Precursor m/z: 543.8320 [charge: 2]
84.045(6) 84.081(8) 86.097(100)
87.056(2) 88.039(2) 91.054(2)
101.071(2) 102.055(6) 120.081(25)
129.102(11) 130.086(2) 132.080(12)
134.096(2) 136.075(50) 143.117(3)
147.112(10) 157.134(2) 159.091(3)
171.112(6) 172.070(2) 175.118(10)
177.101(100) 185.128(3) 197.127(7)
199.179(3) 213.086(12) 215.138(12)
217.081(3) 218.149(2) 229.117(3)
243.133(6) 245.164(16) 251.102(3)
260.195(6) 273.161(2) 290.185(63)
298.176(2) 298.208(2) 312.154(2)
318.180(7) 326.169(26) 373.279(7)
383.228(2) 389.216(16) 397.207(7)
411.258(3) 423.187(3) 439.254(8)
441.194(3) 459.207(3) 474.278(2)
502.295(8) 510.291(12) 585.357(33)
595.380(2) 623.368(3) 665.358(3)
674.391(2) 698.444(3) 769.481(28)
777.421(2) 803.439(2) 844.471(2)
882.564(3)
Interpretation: (+57.02)-FIALPDLLK (0.90)
Modified residues: carbamidomethylation on the N-terminus
Elemental formula: C53H87N11O13
Precursor mass error: +0.9 ppm
Matched intensity: 70%
Backbone bonds with an ion: 7 of 8
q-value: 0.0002
Protein's organism: Phaeodactylum tricornutum
Measured neutral mass: 1085.649 Da
Fragment matches:
84.08 Imm-K-NH3
86.10 Imm-L/I
88.04 Imm-D
120.08 Imm-F
129.10 y1-H2O
130.09 y1-NH3
147.11 y1
157.13 internal IA-CO
177.10 a1
185.13 internal IA
213.09 internal PD
229.12 internal DL
260.20 y2
290.19 a2
298.21 internal IAL
318.18 b2
326.17 internal LPD
373.28 y3
389.22 b3
397.21 internal ALPD
439.25 internal LPDL
502.30 b4
585.36 y5
698.44 y6
769.48 y7
882.56 y8

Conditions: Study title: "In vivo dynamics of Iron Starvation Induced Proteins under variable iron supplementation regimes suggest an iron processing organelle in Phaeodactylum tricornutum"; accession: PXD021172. This one is from Phaeodactylum tricornutum. Conditions of this sample: material: cells. Protease used: trypsin. These spectra were measured on Q Exactive Plus.